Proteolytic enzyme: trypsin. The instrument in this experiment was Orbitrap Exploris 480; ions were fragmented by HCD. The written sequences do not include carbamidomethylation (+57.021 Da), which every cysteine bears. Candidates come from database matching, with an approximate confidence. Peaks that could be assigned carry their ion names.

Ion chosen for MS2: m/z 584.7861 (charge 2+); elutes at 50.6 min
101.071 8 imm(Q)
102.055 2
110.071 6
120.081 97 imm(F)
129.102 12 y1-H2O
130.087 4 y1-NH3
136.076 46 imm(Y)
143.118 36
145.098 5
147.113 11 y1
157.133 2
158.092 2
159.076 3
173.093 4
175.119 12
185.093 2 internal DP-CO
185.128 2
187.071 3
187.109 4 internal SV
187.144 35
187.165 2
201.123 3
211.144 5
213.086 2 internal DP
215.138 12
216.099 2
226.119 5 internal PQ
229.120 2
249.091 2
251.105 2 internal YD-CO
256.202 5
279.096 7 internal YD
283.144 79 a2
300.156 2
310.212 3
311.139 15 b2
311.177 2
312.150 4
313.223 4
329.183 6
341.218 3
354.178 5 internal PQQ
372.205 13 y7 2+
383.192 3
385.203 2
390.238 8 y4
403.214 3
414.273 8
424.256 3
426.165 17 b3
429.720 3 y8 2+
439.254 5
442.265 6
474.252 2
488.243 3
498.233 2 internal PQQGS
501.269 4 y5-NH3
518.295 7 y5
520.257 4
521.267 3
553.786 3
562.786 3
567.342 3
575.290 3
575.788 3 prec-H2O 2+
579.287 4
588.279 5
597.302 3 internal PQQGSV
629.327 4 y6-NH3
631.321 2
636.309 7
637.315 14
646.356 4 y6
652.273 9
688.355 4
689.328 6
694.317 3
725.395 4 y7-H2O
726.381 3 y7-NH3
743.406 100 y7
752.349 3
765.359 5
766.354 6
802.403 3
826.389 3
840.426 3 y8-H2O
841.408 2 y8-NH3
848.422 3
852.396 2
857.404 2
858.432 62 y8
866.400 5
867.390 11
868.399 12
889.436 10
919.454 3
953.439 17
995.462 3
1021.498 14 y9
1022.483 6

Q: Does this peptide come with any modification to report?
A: No, none to report.

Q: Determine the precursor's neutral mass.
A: It comes to 1167.558 Da, via (m/z − 1.00728) × 2.

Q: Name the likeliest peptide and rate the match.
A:
  FYDPQQGSVK 99%
Further peaks fit a co-eluting peptide: ADITEPSNYR (2+, m/z 583.28): 175.119 -> y1, 187.071 -> b2, 300.156 -> b3, 636.309 -> y5, 765.359 -> y6, 866.400 -> y7